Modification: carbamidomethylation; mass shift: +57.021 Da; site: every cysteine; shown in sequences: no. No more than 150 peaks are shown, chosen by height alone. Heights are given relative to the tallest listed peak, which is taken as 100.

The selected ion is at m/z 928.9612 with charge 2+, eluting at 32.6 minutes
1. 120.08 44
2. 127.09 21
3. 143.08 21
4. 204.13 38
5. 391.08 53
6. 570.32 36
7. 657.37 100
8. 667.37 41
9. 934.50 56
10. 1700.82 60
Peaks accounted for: 204.13 y2 +GK, 570.32 y6, 667.37 y7 +P, 934.50 y10 +PP[+15.9949]G, 1700.82 y19
Top hit: VGP[+15.9949]P[+15.9949]GPSGNAGPP[+15.9949]GPP[+15.9949]GPVGK [very low] / VGPP[+15.9949]GP[+15.9949]SGNAGPP[+15.9949]GPP[+15.9949]GPVGK [very low]
Measured neutral mass: 1855.908 Da

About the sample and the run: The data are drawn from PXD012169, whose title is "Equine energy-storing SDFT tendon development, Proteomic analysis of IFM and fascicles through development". Derived from Equus caballus. Experimental condition: material: superficial digital flexor tendon fascicles; time: 1-2 years. The protease here was trypsin. Mass spectrometer used: Q Exactive.